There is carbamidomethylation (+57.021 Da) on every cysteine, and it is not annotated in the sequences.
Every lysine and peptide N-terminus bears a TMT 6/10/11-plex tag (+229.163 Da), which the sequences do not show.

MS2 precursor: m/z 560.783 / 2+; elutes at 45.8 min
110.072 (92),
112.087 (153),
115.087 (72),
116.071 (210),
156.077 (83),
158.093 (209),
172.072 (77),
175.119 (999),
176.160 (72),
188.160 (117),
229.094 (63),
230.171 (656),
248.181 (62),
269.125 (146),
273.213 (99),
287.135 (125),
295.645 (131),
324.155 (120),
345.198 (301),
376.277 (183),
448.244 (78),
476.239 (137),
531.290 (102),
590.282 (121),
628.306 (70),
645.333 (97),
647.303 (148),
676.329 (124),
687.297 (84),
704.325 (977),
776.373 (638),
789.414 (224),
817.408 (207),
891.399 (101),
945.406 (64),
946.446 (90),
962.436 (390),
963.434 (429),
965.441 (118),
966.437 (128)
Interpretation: DMNGGIER, probability 99%
Calculated mass: 1119.5545 Da; Cleavages seen: 7 of 7; Protein: Multifunctional protein URA2 (URA2, P07259); Protein positions: 1802-1809; Order not shown by the fragments: none
Identified fragments: imm(R-17) 112.087 | y1-17 158.093 | int(NG) 172.072 | y1 175.119 | int(NGG) 229.094 | tag ion 230.171 | y2-17 287.135 | b1 345.198 | a2 448.244 | b2 476.239 | y5 531.290 | b3 590.282 | y6-17 628.306 | y6 645.333 | b4 647.303 | a5 676.329 | b5-17 687.297 | b5 704.325 | y7 776.373 | a6 789.414 | b6 817.408 | b7 946.446

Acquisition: The sample material stems from Saccharomyces cerevisiae. Experimental condition: strain: BY4743 (diploid); material: isolated nuclei. Protein cleavage by trypsin. Instrument used: Q Exactive.